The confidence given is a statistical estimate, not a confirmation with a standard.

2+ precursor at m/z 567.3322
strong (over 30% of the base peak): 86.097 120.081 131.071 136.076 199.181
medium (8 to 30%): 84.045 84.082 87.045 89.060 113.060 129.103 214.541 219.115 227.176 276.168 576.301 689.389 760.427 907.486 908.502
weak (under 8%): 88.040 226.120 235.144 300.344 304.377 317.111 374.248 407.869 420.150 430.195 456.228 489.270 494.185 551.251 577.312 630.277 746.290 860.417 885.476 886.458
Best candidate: LLFAISNDLK [confident, 99%]
Modified residues: none
Molecular formula: C53H88N12O15
Theoretical neutral mass: 1132.6492 Da
Error: +0.6 ppm
Cleavages seen: 5 of 9
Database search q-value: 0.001
Source protein: BEACH domain-containing protein, putative (PF3D7_1124100, Q8IIC2)
Residues: 1354-1363
Precursor neutral mass: 1132.650 Da
Stretches of unproven order: N7-K10
Annotation:
- y4, 489.270
- y5, 576.301
- y6, 689.389
- y7, 760.427
- y8, 907.486
- b2, 227.176
- b3, 374.248
- y1-H2O, 129.103
- a2, 199.181
- internal FA, 219.115
- internal SND, 317.111
- internal ISND, 430.195
- K-NH3 immonium, 84.082
- L/I immonium, 86.097
- D immonium, 88.040
- F immonium, 120.081

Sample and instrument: Sample origin: Plasmodium falciparum 3D7. Recorded for this sample: strain: 3D7. The peptides result from digestion with trypsin. Acquisition: HCD on Q Exactive HF-X.